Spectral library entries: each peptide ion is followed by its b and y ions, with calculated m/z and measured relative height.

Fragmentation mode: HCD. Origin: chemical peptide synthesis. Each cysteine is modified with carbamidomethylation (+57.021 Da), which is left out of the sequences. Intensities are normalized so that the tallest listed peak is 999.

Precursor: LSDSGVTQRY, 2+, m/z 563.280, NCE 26
182.081, 35 (y1)
201.123, 736 (b2)
316.150, 252 (b3)
333.682, 7 (y5(2+))
338.182, 148 (y2)
362.193, 9 (y6(2+))
403.182, 176 (b4)
405.709, 52 (y7(2+))
460.204, 112 (b5)
463.222, 73 (y8(2+))
466.241, 218 (y3)
472.743, 119 (b9(2+))
506.738, 88 (y9(2+))
559.272, 122 (b6)
567.289, 999 (y4)
660.320, 17 (b7)
666.357, 193 (y5)
723.378, 461 (y6)
788.378, 9 (b8)
810.410, 402 (y7)
925.437, 704 (y8)
944.480, 13 (b9)
1012.469, 497 (y9)

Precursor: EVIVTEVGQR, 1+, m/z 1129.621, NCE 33
175.119, 823 (y1)
229.118, 334 (b2)
342.202, 655 (b3)
441.271, 400 (b4)
459.267, 999 (y4)
671.361, 501 (b6)
1000.579, 378 (y9)

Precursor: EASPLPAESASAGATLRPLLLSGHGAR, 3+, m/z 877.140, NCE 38
175.119, 127 (y1)
201.087, 93 (b2)
246.156, 11 (y2)
288.119, 73 (b3)
303.178, 28 (y3)
385.172, 74 (b4)
440.236, 21 (y4)
497.258, 24 (y5)
498.256, 23 (b5)
584.290, 33 (y6)
588.852, 8 (y11(2+))
595.309, 7 (b6)
645.394, 11 (y12(2+))
695.917, 14 (y13(2+))
697.374, 29 (y7)
731.436, 17 (y14(2+))
759.947, 64 (y15(2+))
795.465, 67 (y16(2+))
810.458, 21 (y8)
838.981, 150 (y17(2+))
874.500, 102 (y18(2+))
918.016, 258 (y19(2+))
923.542, 6 (y9)
982.537, 186 (y20(2+))
1018.056, 201 (y21(2+))
1020.595, 138 (y10)
1066.582, 841 (y22(2+))
1067.081, 999 (b22(2+))
1123.124, 56 (y23(2+))
1171.651, 78 (y24(2+))
1215.167, 16 (y25(2+))

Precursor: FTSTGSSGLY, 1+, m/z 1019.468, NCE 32
182.081, 340 (y1)
249.123, 999 (b2)
295.165, 389 (y2)
336.155, 201 (b3)
352.187, 90 (y3)
437.203, 98 (b4)
439.219, 170 (y4)
494.225, 239 (b5)
581.257, 144 (b6)
583.272, 79 (y6)
668.289, 44 (b7)
684.320, 115 (y7)
725.310, 167 (b8)
771.352, 57 (y8)
838.394, 64 (b9)

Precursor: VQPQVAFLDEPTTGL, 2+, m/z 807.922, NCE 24
132.102, 46 (y1)
189.123, 56 (y2)
228.134, 260 (b2)
290.171, 182 (y3)
325.187, 287 (b3)
391.219, 25 (y4)
453.246, 82 (b4)
488.271, 999 (y5)
552.314, 243 (b5)
617.314, 140 (y6)
623.351, 320 (b6)
732.341, 169 (y7)
770.420, 433 (b7)
845.425, 406 (y8)
883.504, 219 (b8)
992.494, 230 (y9)
998.531, 74 (b9)
1063.531, 180 (y10)
1127.573, 328 (b10)
1162.599, 33 (y11)
1325.674, 84 (b12)
1387.710, 106 (y13)

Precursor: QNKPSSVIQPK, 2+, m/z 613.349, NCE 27
147.113, 21 (y1)
243.109, 104 (b2)
244.166, 491 (y2)
371.198, 52 (b7(2+))
371.204, 52 (b3)
372.224, 71 (y3)
428.250, 24 (y8(2+))
485.308, 49 (y4)
491.769, 15 (b9(2+))
492.298, 138 (y9(2+))
549.319, 51 (y10(2+))
584.377, 14 (y5)
671.409, 29 (y6)
741.389, 15 (b7)
758.441, 47 (y7)
854.473, 37 (b8)
855.493, 999 (y8)
982.532, 102 (b9)
983.588, 137 (y9)